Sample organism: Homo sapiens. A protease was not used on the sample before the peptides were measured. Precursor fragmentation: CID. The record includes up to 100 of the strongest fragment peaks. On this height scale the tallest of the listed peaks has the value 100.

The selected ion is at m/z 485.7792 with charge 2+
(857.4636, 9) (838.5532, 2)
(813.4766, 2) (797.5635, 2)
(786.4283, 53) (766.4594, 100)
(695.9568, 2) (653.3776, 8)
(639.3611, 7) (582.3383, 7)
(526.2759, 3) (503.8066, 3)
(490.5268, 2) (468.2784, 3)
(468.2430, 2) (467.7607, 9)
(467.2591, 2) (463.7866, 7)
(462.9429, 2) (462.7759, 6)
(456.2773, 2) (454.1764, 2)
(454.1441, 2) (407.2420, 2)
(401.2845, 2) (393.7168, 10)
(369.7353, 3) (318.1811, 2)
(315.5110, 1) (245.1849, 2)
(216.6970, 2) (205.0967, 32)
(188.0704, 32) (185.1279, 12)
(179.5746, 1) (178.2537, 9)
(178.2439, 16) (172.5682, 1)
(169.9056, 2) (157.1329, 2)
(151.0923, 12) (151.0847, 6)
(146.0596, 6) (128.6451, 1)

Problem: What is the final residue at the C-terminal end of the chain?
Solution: Residue: tryptophan (W).

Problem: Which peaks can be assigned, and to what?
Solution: y1 = 205.0967; y2 = 318.1811; y4 = 526.2759; y5 = 639.3611; y6 = 786.4283; y6++ = 393.7168; y7 = 857.4636; b2 = 185.1279; b5 = 582.3383; b6 = 653.3776; b7 = 766.4594; a2 = 157.1329

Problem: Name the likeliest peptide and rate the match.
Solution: IAFLHALW
P(correct): 99%
Probable second peptide in the scan: TAVALLRLL [z=2] - y2 = 245.1849; y3 = 401.2845; b5 = 456.2773; y7 = 797.5635; b8 = 838.5532